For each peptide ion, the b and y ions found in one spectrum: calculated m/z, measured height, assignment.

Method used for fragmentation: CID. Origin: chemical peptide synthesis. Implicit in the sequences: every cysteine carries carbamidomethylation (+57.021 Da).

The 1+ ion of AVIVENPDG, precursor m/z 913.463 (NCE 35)
284.197 | 6 b3
288.119 | 11 y3
383.265 | 11 b4
402.162 | 20 y4
512.308 | 16 b5
531.205 | 12 y5
626.351 | 100 b6
630.273 | 16 y6
723.404 | 7 b7
743.357 | 14 y7
838.430 | 9 b8

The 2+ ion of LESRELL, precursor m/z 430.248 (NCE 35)
132.102 | 14 y1
243.134 | 44 b2
243.637 | 5 b4^2+
245.186 | 6 y2
308.158 | 3 b5^2+
330.166 | 3 b3
364.701 | 36 b6^2+
374.229 | 7 y3
486.267 | 5 b4
530.330 | 3 y4
615.310 | 8 b5
617.362 | 100 y5
728.394 | 59 b6
746.404 | 12 y6

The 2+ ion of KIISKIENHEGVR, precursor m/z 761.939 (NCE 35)
242.186 | 3 b2
331.209 | 17 y3
355.270 | 12 b3
356.180 | 2 y6^2+
442.302 | 13 b4
460.251 | 17 y4
541.291 | 9 y9^2+
570.397 | 24 b5
584.807 | 21 y10^2+
597.310 | 23 y5
625.349 | 3 b11^2+
641.349 | 91 y11^2+
674.883 | 4 b12^2+
683.481 | 28 b6
697.891 | 43 y12^2+
711.353 | 47 y6
812.524 | 17 b7
840.396 | 83 y7
926.567 | 14 b8
953.480 | 100 y8
1063.626 | 10 b9
1081.575 | 33 y9
1168.607 | 51 y10
1192.668 | 17 b10
1249.690 | 2 b11
1281.691 | 19 y11
1348.758 | 14 b12
1394.775 | 4 y12

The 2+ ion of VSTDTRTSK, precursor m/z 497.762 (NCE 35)
147.113 | 5 y1
187.108 | 21 b2
234.145 | 3 y2
288.155 | 3 b3
296.674 | 21 y5^2+
335.193 | 7 y3
354.188 | 5 y6^2+
381.193 | 3 b7^2+
403.182 | 23 b4
404.712 | 89 y7^2+
424.709 | 5 b8^2+
448.228 | 100 y8^2+
491.294 | 26 y4
504.230 | 1 b5
592.341 | 70 y5
660.331 | 11 b6
707.368 | 32 y6
761.379 | 11 b7
808.416 | 64 y7
848.411 | 32 b8
895.448 | 22 y8

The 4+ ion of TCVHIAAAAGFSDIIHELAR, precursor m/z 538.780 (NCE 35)
262.086 | 2 b2
306.152 | 3 b5^2+
313.174 | 1 y5^2+
341.671 | 7 b6^2+
369.716 | 1 y6^2+
377.189 | 7 b7^2+
400.884 | 8 y10^3+
412.708 | 20 b8^2+
419.891 | 2 y11^3+
426.259 | 5 y7^2+
443.570 | 11 y12^3+
448.226 | 14 b9^2+
467.249 | 9 y13^3+
476.737 | 8 b10^2+
483.772 | 5 y8^2+
488.283 | 2 y4
490.928 | 1 y14^3+
498.213 | 6 b4
514.607 | 3 y15^3+
527.288 | 23 y9^2+
593.787 | 2 b12^2+
598.626 | 3 b17^3+
600.822 | 27 y10^2+
611.297 | 9 b5
625.342 | 3 y5
629.333 | 100 y11^2+
631.011 | 29 y18^3+
651.301 | 2 b13^2+
660.000 | 5 b19^3+
664.852 | 35 y12^2+
682.334 | 2 b6
684.355 | 3 y19^3+
700.370 | 6 y13^2+
707.843 | 1 b14^2+
735.889 | 16 y14^2+
738.426 | 2 y6
753.371 | 6 b7
771.407 | 7 y15^2+
824.408 | 10 b8
827.949 | 1 y16^2+
895.445 | 3 b9
896.479 | 2 y17^2+
952.467 | 3 b10
953.978 | 2 b18^2+